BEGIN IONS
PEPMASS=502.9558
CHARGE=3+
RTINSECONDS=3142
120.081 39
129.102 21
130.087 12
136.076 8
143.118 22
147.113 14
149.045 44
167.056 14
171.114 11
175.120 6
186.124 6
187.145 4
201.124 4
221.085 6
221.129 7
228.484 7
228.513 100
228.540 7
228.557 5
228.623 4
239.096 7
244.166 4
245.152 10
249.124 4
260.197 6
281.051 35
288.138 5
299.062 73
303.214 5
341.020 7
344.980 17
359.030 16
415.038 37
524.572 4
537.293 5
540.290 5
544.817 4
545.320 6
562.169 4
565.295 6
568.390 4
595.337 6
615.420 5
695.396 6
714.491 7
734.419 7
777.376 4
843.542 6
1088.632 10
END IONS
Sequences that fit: {"VAFTGSTEVGK[+57.0215]LIK": 0.70}
Peak labels: 120.08: immonium F; 129.10: y1-H2O; 130.09: y1-NH3; 143.12: a2; 147.11: y1; 171.11: b2; 187.15: y3++; 260.20: y2; 544.82: y10++; 545.32: y10++ M+1; 595.34: y11++; 615.42: y5; 695.40: y13-H2O++; 714.49: y6; 843.54: y7; 1088.63: y10

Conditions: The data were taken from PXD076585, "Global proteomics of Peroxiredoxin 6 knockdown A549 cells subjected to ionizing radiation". Source organism: Homo sapiens. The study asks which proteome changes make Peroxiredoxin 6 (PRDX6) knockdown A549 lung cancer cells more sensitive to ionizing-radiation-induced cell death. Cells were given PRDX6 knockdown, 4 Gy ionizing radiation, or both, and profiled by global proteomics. Sample conditions: strain: A549; material: cells. Digest: trypsin. How were the spectra acquired? On Orbitrap Exploris 480, using HCD.